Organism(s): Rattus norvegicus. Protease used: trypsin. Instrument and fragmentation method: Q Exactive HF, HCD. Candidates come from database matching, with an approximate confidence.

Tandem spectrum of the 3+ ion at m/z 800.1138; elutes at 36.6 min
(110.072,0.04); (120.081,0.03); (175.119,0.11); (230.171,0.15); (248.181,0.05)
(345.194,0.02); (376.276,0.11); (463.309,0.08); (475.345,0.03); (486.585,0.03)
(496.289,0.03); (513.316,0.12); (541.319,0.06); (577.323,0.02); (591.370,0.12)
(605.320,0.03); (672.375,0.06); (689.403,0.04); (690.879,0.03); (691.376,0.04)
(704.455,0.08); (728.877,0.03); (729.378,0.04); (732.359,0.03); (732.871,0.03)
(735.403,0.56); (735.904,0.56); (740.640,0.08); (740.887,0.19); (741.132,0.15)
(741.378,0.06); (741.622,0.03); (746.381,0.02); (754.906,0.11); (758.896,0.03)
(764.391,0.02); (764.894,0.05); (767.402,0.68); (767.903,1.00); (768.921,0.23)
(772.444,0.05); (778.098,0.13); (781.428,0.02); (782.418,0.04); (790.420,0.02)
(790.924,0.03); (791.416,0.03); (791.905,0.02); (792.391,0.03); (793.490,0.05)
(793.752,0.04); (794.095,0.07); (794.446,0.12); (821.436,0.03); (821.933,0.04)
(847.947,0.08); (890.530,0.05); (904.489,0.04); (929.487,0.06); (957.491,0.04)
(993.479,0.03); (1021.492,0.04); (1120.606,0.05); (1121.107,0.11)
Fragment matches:
mz,ion
376.276,y1
463.309,y2
591.370,y3
704.455,y4
890.530,y5
345.194,b4++
690.879,b11++
754.906,b12++
847.947,b13++
904.489,b14++
794.446,precursor-NH3+++
230.171,cleaved tag
691.376,b11++ 13C
Plausible peptides: {"[TMT6plex]-SSERPQPGIAQQWIQSK[TMT6plex]": "strong, 90%"}
Formula: C100[13C]8H174N28[15N]2O31 | Monoisotopic mass: 2397.3170 Da | Intensity explained: 16% | Bonds covered: 7 of 16 | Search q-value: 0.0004 | From protein: Receptor-interacting serine/threonine-protein kinase 2 (Ripk2, A6IIB5) | Position in protein: 426-442 | Taxon: Rattus norvegicus | Observed mass: 2397.320 Da | Order taken from the database: S1-R4, P5-Q11